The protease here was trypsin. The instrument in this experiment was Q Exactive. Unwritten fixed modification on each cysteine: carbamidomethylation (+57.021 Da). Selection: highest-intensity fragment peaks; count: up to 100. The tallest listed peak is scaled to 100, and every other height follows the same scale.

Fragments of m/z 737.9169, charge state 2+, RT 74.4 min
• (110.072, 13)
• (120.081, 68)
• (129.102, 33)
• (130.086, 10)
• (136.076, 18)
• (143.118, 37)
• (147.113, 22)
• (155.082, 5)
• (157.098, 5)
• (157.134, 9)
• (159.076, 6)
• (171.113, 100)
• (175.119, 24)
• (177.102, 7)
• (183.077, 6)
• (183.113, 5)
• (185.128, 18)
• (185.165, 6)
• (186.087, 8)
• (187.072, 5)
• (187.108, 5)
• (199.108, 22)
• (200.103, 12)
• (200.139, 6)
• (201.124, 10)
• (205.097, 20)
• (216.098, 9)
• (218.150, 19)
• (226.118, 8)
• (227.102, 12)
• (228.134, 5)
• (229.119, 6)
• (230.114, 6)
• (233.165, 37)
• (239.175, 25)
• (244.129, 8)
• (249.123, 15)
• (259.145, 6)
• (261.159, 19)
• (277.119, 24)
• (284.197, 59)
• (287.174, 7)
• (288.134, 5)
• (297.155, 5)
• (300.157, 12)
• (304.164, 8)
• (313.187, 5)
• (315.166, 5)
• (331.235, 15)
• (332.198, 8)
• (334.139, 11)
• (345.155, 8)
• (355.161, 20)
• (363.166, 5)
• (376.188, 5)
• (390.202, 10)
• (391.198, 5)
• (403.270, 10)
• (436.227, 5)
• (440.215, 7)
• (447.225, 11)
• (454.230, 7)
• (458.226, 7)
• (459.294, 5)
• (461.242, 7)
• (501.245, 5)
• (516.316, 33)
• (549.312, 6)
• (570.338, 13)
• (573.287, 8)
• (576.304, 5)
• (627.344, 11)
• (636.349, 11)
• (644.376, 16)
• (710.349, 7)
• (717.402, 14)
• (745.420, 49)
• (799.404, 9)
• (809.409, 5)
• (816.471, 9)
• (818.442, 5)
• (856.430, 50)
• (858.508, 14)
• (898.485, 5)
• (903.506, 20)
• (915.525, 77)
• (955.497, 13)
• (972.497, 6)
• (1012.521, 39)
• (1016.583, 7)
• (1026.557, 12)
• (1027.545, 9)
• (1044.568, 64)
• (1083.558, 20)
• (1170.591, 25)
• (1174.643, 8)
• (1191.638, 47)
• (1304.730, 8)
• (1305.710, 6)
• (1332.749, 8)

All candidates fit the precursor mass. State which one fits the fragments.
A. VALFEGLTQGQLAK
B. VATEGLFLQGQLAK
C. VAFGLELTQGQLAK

Option: A; peptide: VALFEGLTQGQLAK. b and y ions with a match: 14 for A, 9 for B and 10 for C.

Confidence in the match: 0.99
Identified fragments:
* 120.081 = immonium F
* 129.102 = y1-H2O+
* 130.086 = y1-NH3+
* 143.118 = a2+
* 147.113 = y1+
* 157.134 = int(AL-CO)
* 159.076 = int(EG-CO)
* 171.113 = b2+
* 185.128 = int(AL)
* 186.087 = int(QG)
* 187.072 = int(EG)
* 200.139 = y2-H2O+
* 201.124 = y2-NH3+
* 218.150 = y2+
* 230.114 = int(TQ)
* 233.165 = int(LF-CO)
* 249.123 = int(FE-CO)
* 261.159 = int(LF)
* 277.119 = int(FE)
* 284.197 = b3+
* 300.157 = int(EGL)
* 313.187 = int(QLA)
* 331.235 = y3+
* 332.198 = int(ALF)
* 334.139 = int(FEG)
* 390.202 = int(LFE)
* 447.225 = int(LFEG)
* 459.294 = y4+
* 461.242 = int(ALFE)
* 516.316 = y5+
* 627.344 = y6-NH3+
* 644.376 = y6+
* 745.420 = y7+
* 858.508 = y8+
* 915.525 = y9+
* 1026.557 = y10-H2O+
* 1027.545 = y10-NH3+
* 1044.568 = y10+
* 1191.638 = y11+
* 1304.730 = y12+